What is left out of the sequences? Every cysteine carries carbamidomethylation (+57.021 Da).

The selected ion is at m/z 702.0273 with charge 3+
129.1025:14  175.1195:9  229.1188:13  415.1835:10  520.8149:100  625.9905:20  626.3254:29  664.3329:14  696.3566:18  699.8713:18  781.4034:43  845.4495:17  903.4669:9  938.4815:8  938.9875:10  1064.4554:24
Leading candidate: LDADKYENDPELEKIRR, 90%
Formula: C90H146N26O32
Calculated monoisotopic mass: 2103.0596 Da
Error: +0.2 ppm
Explained intensity: 94%
Cleavages seen: 7 of 16
From protein: Acireductone dioxygenase (ADI1, Q9BV57)
Protein positions: 41-57
Species: Homo sapiens
Neutral mass: 2103.060 Da
Labelled peaks: 175.1195: y1, 229.1188: b2, 415.1835: b4, 520.8149: y8++, 625.9905: y15+++, 626.3254: y15+++ isotope, 664.3329: y16+++, 696.3566: parent-NH3+++, 699.8713: y11++, 781.4034: y12++, 845.4495: y13++, 938.4815: y15++, 938.9875: y15++ isotope, 1064.4554: b9

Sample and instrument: The sample was prepared from Homo sapiens. The sample: clinical group: histologically normal; time: fetal; material: liver; extract: basic reversed-phase peptide fractionation; method: basic reversed-phase fractionation, LTQ Orbitrap Elite; fraction: 13. Digest: trypsin. MS/MS fragmentation: HCD.